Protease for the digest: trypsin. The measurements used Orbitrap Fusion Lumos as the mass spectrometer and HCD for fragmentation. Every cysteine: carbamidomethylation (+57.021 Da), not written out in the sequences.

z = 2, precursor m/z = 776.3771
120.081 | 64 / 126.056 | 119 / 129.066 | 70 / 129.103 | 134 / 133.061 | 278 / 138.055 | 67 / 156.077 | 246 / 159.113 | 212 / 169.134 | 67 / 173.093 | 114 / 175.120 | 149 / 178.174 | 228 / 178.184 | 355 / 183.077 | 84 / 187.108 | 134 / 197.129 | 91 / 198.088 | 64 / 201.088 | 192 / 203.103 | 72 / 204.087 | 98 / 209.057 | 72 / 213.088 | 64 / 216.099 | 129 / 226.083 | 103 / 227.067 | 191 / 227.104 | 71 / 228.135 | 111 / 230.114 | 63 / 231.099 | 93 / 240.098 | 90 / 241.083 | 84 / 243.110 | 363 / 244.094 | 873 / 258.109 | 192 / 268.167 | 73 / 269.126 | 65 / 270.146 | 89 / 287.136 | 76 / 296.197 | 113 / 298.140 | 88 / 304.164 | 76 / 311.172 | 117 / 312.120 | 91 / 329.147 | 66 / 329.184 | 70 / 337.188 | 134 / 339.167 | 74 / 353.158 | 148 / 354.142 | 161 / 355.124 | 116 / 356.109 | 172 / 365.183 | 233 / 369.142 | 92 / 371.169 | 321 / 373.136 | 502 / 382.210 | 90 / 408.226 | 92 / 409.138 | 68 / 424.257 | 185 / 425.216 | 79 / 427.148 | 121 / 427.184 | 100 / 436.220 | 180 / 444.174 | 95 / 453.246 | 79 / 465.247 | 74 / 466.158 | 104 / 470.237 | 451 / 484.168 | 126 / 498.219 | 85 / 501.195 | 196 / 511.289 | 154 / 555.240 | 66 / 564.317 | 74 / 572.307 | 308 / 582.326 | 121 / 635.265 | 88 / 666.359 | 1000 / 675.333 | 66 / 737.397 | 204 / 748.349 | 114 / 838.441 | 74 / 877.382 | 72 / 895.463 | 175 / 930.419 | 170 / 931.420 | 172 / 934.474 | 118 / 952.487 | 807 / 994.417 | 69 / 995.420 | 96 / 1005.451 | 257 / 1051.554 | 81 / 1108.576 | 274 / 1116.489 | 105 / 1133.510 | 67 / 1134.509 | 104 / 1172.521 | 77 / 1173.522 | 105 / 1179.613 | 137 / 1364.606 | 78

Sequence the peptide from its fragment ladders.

The precursor ion at m/z 776.3771 carries charge 2+, so its neutral mass is 1550.740 Da.

Series: y; read from: C-terminus; start: water plus a proton (19.018):
y1 156.077: +137.059 = H
y2 243.110: +87.033 = S
y3 371.169: +128.059 = Q
y4 470.237: +99.068 = V
y6 666.359: +196.122 = a gap (could be P + V, in either order)
y7 737.397: +71.038 = A
y8 838.441: +101.044 = T
y9 895.463: +57.022 = G
y10 952.487: +57.024 = G
y11 1051.554: +99.067 = V
y12 1108.576: +57.022 = G
y13 1179.613: +71.037 = A
The last y ion falls 372.13 short of MH+, which corresponds to a stretch that the mass alone does not identify

Take a proton (1.007) as the start and read the b series from the N-terminus:
b2 244.094: +243.087 = a gap (could be D + Q, or E + N, or G + W, in either order)
b3 373.136: +129.042 = E
b4 444.174: +71.038 = A
b5 501.195: +57.021 = G

Putting the steps together: (243.087 Da)EAGVGGTA(196.122 Da)VQSH. This is not a full sequence.

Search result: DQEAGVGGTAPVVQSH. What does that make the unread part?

DQ weighs 243.086, for the gap of 243.087.
PV weighs 196.121, for the gap of 196.122.
Total: 1550.732 Da calculated, 1550.740 Da from the precursor.

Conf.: high
Ion assignments: 129.066: int(AG) | 156.077: y(1) | 169.134: int(PV-CO) | 173.093: int(TA) | 183.077: int(EA-H2O) | 197.129: int(PV) | 201.088: int(EA) | 216.099: a(2) | 226.083: b(2)-H2O | 227.067: b(2)-NH3 | 228.135: int(VQ) | 230.114: int(GTA) | 240.098: int(QE-H2O) | 243.110: y(2) | 244.094: b(2) | 258.109: int(QE) | 268.167: int(APV) | 270.146: int(TAP) | 287.136: int(GGTA) | 296.197: int(PVV) | 329.147: int(QEA) | 353.158: y(3)-H2O | 354.142: y(3)-NH3 | 355.124: b(3)-H2O | 356.109: b(3)-NH3 | 371.169: y(3) | 373.136: b(3) | 424.257: int(PVVQ) | 427.148: b(4)-NH3 | 444.174: b(4) | 470.237: y(4) | 484.168: b(5)-NH3 | 501.195: b(5) | 511.289: int(PVVQS) | 666.359: y(6) | 737.397: y(7) | 838.441: y(8) | 895.463: y(9) | 934.474: y(10)-H2O | 952.487: y(10) | 1051.554: y(11) | 1108.576: y(12) | 1179.613: y(13)